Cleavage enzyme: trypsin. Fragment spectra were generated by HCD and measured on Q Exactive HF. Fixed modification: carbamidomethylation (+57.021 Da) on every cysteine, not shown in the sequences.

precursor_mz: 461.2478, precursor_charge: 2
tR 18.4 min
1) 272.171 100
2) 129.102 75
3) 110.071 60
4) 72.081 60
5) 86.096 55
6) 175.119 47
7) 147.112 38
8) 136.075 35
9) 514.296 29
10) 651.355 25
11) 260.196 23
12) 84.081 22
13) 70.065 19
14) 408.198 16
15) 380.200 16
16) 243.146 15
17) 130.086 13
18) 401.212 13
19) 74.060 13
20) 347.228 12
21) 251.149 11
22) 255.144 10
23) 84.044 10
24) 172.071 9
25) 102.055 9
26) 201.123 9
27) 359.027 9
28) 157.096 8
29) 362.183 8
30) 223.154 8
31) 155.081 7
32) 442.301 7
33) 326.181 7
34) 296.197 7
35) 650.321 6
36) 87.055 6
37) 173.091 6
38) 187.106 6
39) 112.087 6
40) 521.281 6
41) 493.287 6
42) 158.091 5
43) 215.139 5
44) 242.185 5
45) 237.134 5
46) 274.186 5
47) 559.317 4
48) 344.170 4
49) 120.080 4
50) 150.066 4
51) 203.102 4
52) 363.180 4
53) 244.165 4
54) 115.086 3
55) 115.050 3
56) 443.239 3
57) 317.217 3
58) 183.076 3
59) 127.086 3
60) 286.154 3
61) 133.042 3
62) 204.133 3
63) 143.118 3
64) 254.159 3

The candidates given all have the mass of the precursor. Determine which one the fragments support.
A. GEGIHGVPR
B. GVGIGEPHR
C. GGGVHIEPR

C, GGGVHIEPR. The counts of b and y ions that match are 3 for A, 2 for B and 11 for C.

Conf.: secure
Peak labels:
70.07	immonium P
72.08	immonium V
84.04	immonium E-18
86.10	immonium L/I
87.06	a2
102.06	immonium E
110.07	immonium H
112.09	immonium R-17
115.05	b2
129.10	internal GV-28
157.10	internal GV
158.09	y1-17
172.07	b3
175.12	y1
223.15	internal HI-28
237.13	internal VH
251.15	internal HI
254.16	y2-18
255.14	y2-17
272.17	y2
326.18	y5^2
380.20	a5
401.21	y3
408.20	b5
493.29	a6
514.30	y4
521.28	b6
650.32	b7
651.36	y5